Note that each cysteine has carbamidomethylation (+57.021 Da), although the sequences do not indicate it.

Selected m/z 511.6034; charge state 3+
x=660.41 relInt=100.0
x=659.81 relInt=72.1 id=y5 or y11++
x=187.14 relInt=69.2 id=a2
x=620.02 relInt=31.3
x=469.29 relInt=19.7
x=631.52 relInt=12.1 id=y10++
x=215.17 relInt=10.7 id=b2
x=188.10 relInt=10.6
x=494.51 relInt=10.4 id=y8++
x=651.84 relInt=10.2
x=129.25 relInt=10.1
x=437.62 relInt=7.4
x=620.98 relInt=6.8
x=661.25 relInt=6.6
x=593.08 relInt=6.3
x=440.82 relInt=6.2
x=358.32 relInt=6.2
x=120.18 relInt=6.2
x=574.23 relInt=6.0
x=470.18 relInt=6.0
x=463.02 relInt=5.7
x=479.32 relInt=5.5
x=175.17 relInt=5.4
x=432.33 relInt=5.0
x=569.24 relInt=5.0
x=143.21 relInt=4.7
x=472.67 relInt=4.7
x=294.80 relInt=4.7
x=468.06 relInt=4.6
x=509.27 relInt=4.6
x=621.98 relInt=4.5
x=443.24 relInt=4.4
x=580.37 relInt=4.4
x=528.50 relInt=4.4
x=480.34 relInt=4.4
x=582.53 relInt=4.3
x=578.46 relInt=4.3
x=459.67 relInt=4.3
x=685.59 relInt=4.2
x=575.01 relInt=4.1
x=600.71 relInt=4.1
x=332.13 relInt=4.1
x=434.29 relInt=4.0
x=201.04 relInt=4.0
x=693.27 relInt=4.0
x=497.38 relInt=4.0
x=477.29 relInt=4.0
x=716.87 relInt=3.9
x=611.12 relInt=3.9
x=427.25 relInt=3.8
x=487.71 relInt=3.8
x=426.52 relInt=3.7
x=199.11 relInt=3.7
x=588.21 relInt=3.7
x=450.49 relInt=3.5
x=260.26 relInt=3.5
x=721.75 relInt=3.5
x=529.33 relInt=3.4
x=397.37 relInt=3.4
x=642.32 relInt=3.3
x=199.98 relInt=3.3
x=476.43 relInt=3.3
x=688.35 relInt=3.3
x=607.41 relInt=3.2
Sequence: TLGNCLSQNTLRR, probability 0.99
Calculated monoisotopic mass: 1531.7889 Da; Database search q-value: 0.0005; Neutral mass: 1531.788 Da

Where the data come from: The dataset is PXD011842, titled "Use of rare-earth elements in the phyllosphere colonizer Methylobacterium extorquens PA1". The biological source of the sample is Methylorubrum extorquens PA1. The sample: strain: PA1; material: bacterial cells. Proteolysis was carried out with trypsin. Data were collected with HCD fragmentation on Orbitrap Fusion. Low-resolution MS/MS; allow 0.5 m/z on fragment masses.